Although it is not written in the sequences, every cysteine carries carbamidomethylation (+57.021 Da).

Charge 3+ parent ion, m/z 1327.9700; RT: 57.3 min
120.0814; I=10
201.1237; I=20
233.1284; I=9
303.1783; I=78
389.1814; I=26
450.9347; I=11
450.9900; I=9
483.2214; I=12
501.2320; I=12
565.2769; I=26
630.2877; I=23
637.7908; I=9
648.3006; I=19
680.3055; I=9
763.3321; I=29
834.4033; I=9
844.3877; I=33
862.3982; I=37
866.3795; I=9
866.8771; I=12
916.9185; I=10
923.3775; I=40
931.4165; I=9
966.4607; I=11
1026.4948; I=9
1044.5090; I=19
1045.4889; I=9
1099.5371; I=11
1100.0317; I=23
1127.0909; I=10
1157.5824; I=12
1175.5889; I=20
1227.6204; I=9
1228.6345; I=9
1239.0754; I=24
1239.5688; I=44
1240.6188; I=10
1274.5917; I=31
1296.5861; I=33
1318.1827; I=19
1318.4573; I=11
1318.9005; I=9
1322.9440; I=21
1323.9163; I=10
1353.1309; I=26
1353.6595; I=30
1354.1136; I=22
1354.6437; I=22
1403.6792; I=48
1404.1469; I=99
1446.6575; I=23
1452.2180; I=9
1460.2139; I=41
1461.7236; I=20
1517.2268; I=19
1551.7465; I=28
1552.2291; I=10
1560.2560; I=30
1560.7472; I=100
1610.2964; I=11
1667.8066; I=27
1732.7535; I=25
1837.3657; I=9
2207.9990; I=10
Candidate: DLGGGTFDVSLLTIDNGVFEVVATNGDTHLGGEDFDQR picked at isotope +1 [toss-up, 55%] or DLGGGTFDVSLLTIDN(+0.98)GVFEVVATNGDTHLGGEDFDQR [long shot, 25%] or DLGGGTFDVSLLTIDNGVFEVVATN(+0.98)GDTHLGGEDFDQR [long shot, 5%]
Annotation (top candidate):
120.0814 → immonium F
201.1237 → a(2)
303.1783 → y(2)
483.2214 → b(6)-H2O
501.2320 → b(6)
565.2769 → y(4)
630.2877 → b(7)-H2O
637.7908 → y(11) 2+
648.3006 → b(7)
680.3055 → y(5)
763.3321 → b(8)
834.4033 → a(9)
844.3877 → b(9)-H2O
862.3982 → b(9)
866.3795 → y(7)
866.8771 → y(16) 2+
923.3775 → y(8)
931.4165 → b(10)-H2O
1044.5090 → b(11)-H2O
1157.5824 → b(12)-H2O
1175.5889 → b(12)
1239.0754 → y(23) 2+
1239.5688 → y(23) 2+ isotope
1274.5917 → y(11)
1296.5861 → y(24) 2+
1353.1309 → y(25) 2+
1460.2139 → y(27) 2+
1551.7465 → y(29)-NH3 2+
1560.2560 → y(29) 2+
1560.7472 → y(29) 2+ isotope
1732.7535 → y(16)

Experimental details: Origin (species): Homo sapiens. Fragmentation type: HCD.